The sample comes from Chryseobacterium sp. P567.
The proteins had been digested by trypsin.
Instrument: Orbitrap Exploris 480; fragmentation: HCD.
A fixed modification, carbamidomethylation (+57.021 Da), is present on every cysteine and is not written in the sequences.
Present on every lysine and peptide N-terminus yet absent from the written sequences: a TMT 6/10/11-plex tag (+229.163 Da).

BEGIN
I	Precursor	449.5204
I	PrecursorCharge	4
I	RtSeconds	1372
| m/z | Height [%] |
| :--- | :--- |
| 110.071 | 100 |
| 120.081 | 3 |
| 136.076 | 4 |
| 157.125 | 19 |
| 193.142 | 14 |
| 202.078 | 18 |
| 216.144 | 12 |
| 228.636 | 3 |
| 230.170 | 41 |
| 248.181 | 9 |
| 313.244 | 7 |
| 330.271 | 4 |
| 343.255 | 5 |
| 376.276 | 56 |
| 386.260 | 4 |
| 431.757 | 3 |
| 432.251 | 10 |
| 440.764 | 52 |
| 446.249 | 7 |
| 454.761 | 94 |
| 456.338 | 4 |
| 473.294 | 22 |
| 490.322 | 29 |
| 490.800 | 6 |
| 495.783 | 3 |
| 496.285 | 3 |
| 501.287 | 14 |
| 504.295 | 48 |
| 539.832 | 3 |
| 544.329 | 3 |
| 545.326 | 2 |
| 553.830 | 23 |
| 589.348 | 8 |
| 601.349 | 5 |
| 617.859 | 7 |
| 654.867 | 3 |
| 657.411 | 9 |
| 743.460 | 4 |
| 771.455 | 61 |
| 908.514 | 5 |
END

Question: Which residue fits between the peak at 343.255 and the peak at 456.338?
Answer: The residue mass of leucine or isoleucine (L/I) is 113.084, which matches the gap of 113.083.

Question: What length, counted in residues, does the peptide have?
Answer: 13 residues long.

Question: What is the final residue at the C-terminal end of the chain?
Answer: Lysine (K).

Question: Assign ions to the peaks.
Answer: y1 +K at 376.276; y2 +N at 490.322; b1 +I at 343.255; b2 +I at 456.338; b4 +SN at 657.411; b5 +N at 771.455; b6 +H at 908.514; b6++ at 454.761; b7++ +V at 504.295; b8++ +V at 553.830; b9++ +A at 589.348; b10++ +G at 617.859; y2-NH3 at 473.294; y3-NH3 at 544.329; y4-NH3 at 601.349; b6-NH3++ at 446.249; b7-NH3++ at 495.783; a5 at 743.460; H immonium at 110.071; cleaved tag at 230.170; b7-NH3++ 13C at 496.285

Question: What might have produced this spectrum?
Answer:
1) IISNNHVVAGANK, probability 99%

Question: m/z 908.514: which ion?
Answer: Peak at m/z 908.514, assigned b6: the first 6 residues (IISNNH), charge 1+.

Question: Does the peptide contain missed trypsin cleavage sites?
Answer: There are none.